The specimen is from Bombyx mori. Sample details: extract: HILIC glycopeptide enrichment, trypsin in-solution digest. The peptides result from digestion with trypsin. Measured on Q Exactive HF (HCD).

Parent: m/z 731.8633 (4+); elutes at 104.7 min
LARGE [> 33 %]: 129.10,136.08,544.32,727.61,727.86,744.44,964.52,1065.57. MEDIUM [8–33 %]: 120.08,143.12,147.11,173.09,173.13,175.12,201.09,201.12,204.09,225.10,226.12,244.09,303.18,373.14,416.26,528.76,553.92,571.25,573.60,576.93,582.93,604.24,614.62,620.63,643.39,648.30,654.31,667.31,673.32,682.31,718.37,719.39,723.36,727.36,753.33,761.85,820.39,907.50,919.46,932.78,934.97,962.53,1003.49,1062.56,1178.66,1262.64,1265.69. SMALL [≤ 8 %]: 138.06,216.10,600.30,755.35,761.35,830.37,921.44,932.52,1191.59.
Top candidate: KNEEVYGVHSTYDHSLTGYTVQLQR (prob. 0.99)
PTMs: none; Elemental formula: C128H194N36O43; Share of listed intensity explained: 70%; Bonds covered: 17 of 24; Measured neutral mass: 2923.424 Da; Order not shown by the fragments: N2-V5, Y6-G7, S10-D13
Marked peaks:
m/z 136.08: immonium Y
m/z 173.13: internal-SL-CO
m/z 175.12: y1
m/z 201.12: internal-SL
m/z 216.10: internal-NE-CO
m/z 225.10: internal-HS
m/z 226.12: b2-NH3
m/z 244.09: internal-NE
m/z 303.18: y2
m/z 373.14: internal-NEE
m/z 416.26: y3
m/z 528.76: b9++
m/z 544.32: y4
m/z 553.92: b14+++
m/z 582.93: b15+++
m/z 600.30: b5
m/z 620.63: b16+++
m/z 643.39: y5
m/z 654.31: b17+++
m/z 673.32: b18+++
m/z 727.36: prec-H2O++++
m/z 727.61: prec-NH3++++
m/z 727.86: prec-NH3++++ isotope
m/z 744.44: y6
m/z 753.33: b13-NH3++
m/z 761.35: b20+++
m/z 761.85: b13++
m/z 820.39: b7
m/z 830.37: b14++
m/z 907.50: y7
m/z 919.46: b8
m/z 932.78: y24+++
m/z 934.97: y16++
m/z 964.52: y8
m/z 1003.49: y17++
m/z 1065.57: y9
m/z 1178.66: y10
m/z 1265.69: y11